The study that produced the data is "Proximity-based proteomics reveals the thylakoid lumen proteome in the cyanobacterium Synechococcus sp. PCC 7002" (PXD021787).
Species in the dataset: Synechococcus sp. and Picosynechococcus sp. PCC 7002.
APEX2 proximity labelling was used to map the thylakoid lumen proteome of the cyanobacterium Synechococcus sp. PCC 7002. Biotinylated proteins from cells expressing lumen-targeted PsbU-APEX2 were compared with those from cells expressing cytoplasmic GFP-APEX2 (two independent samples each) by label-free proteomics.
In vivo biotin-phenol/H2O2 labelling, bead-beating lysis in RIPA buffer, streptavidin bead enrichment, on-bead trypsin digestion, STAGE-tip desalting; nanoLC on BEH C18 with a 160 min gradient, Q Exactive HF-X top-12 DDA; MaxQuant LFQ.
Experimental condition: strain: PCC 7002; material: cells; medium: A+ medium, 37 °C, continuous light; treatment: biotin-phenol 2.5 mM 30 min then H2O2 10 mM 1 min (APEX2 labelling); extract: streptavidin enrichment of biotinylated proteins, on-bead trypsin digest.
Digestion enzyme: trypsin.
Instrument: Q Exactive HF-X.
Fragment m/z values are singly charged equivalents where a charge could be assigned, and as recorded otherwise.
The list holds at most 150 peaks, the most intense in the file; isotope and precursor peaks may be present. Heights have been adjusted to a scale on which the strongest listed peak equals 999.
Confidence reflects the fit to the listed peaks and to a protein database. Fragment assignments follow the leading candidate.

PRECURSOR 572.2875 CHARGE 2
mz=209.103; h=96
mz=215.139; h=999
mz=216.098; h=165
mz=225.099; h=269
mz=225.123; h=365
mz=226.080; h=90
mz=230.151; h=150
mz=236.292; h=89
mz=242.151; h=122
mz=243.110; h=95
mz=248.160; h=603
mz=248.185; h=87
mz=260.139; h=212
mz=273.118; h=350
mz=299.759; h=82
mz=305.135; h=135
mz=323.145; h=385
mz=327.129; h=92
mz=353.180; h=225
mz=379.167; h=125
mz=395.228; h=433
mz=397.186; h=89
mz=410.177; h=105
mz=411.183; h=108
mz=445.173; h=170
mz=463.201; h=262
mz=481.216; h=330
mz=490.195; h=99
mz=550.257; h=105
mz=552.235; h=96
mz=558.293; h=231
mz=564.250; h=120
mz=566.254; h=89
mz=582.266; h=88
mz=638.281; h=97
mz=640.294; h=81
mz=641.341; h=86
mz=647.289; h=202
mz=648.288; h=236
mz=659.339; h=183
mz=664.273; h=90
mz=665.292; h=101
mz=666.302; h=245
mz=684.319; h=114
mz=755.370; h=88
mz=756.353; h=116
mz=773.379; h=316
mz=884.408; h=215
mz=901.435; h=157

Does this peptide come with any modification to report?
No, none.

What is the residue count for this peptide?
It contains 9 residues.

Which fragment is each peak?
| m/z | ion |
|---|---|
| 248.16 | y(2) |
| 395.23 | y(3) |
| 558.29 | y(4) |
| 659.34 | y(5) |
| 773.38 | y(6) |
| 901.44 | y(7) |
| 230.15 | y(2)-H2O |
| 755.37 | y(6)-H2O |
| 756.35 | y(6)-NH3 |
| 884.41 | y(7)-NH3 |
| 225.12 | b(2)-H2O |
| 353.18 | b(3)-H2O |
| 215.14 | a(2) |
| 216.10 | int NT |
| 242.15 | int LQ |
| 243.11 | int QN |

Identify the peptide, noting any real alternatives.
  ELQNTYFTK 99%